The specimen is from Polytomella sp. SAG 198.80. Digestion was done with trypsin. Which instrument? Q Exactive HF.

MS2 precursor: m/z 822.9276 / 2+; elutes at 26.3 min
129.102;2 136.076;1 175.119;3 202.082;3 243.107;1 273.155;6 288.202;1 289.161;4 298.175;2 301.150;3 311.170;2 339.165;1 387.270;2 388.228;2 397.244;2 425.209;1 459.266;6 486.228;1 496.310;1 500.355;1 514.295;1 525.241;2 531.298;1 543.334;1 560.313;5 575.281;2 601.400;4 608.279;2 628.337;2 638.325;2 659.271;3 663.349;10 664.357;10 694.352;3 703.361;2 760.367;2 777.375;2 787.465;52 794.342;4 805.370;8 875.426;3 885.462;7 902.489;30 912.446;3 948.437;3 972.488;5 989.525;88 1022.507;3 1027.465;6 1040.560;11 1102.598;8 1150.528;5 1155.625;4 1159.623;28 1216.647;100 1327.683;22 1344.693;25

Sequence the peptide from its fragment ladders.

Precursor m/z 822.9276 at 2+ works out to 1643.841 Da neutral mass.

y series, read from the C-terminus, starting from water plus a proton (19.018):
y1 175.119: +156.101 = R
y2 288.202: +113.083 = L/I
y3 387.270: +99.068 = V
y4 500.355: +113.085 = L/I
y5 601.400: +101.045 = T
y? 787.465: +186.065 = possibly W, or A + D, or E + G (order not shown)
y? 902.489: +115.024 = maybe D
y? 989.525: +87.036 = S
y? 1102.598: +113.073 = L/I
y? 1159.623: +57.025 = G
y? 1216.647: +57.024 = G
y? 1344.693: +128.046 = Q
Remainder from the last y ion to MH+: 300.15 = residues left unassigned

For the b series, read from the N-terminus and start from a proton (1.007):
b? 202.082: +201.075 = possibly N + S (order not shown)
b? 301.150: +99.068 = V
b? 486.228: +185.078 = possibly A + N, or G + Q (order not shown)

Together the steps give <gap 201.075>VQGGLS<gap 115.024><gap 186.065>TLVLR, with each open stretch written as its mass. Read L as L or I.

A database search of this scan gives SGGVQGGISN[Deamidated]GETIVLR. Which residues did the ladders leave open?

SGG weighs 201.075, for the gap of 201.075.
N[Deamidated] weighs 115.027, for the gap of 115.024.
GE weighs 186.064, for the gap of 186.065.
Peptide mass: 1643.848 Da (calculated).

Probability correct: 0.99
Fragment ions: 1216.647 (y12); 989.525 (y9); 787.465 (y7); 902.489 (y8); 1159.623 (y11); 1344.693 (y13); 1327.683 (y13-NH3); 1102.598 (y10); 885.462 (y8-NH3); 273.155 (a4); 972.488 (y9-NH3); 601.400 (y5); 202.082 (b3); 301.150 (b4); 175.119 (y1); 525.241 (b7-H2O); 387.270 (y3); 638.325 (b8-H2O); 288.202 (y2); 486.228 (b6); 243.107 (QGG internal); 500.355 (y4)